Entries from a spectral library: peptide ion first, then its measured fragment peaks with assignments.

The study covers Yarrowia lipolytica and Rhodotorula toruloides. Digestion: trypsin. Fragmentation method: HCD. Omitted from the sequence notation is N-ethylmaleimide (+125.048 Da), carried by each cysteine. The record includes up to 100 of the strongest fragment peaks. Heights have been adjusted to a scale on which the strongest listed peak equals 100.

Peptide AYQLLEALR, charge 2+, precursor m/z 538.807
1) 714.449 100.00% y6
2) 842.505 85.21% y7
3) 601.366 76.37% y5
4) 207.112 72.90% a2
5) 488.282 50.68% y4
6) 412.752 47.71% y7-18^2
7) 363.166 38.06% b3
8) 136.075 29.27% immonium Y
9) 235.107 26.66% b2
10) 359.240 22.38% y3
11) 825.480 20.59% y7-17
12) 476.250 13.07% b4
13) 175.118 11.59% y1
14) 421.758 10.01% y7^2
15) 589.342 9.30%
16) 292.129 8.94% int. YQ
17) 891.396 6.95%
18) 288.203 6.82% y2
19) 157.133 6.51% int. AL-28
20) 892.410 6.37%
21) 616.340 5.76%
22) 338.207 5.33%
23) 301.186 4.94% y5^2
24) 185.128 4.89% int. AL
25) 503.290 4.78% y8^2
26) 214.154 4.60% int. QL-28
27) 110.071 4.19%
28) 242.149 4.15% int. QL
29) 373.117 4.14%
30) 508.281 4.07%
31) 494.776 4.00% y8-17^2
32) 178.317 3.72%
33) 120.080 3.68%
34) 657.297 3.33%
35) 197.128 3.28%
36) 824.494 3.28% y7-18
37) 790.462 2.98%
38) 243.134 2.73% int. LE
39) 963.458 2.71%
40) 703.432 2.63%
41) 233.165 2.60%
42) 470.270 2.44% y4-18
43) 252.134 2.42%
44) 467.252 2.39%
45) 729.425 2.36%
46) 355.106 2.30%
47) 701.400 2.18%
48) 272.170 2.06%
49) 405.213 2.02% int. YQL
50) 335.171 1.99% a3
51) 355.233 1.92% int. QLL
52) 433.210 1.91%
53) 409.246 1.84%
54) 448.254 1.83% a4
55) 876.490 1.81%
56) 385.254 1.81%
57) 286.085 1.76%
58) 201.123 1.73%
59) 529.275 1.55%
60) 201.067 1.54%
61) 181.097 1.50%
62) 702.425 1.46%
63) 544.310 1.43%
64) 224.139 1.42%
65) 718.371 1.41% b6
66) 847.479 1.40%
67) 804.363 1.36%
68) 708.301 1.34%
69) 320.124 1.26%
70) 789.429 1.23%
71) 426.750 1.22%
72) 533.323 1.18%
73) 201.087 1.17% int. EA
74) 395.204 1.17%
75) 532.325 1.17%
76) 821.379 1.17%
77) 314.171 1.17% int. LEA
78) 459.219 1.13% b4-17
79) 510.231 1.12%
80) 196.143 1.12%
81) 292.181 1.11% y5-18^2
82) 258.090 1.11%
83) 599.314 1.07%
84) 129.065 1.07%
85) 207.080 1.03%
86) 815.442 1.03%
Probability correct: 0.99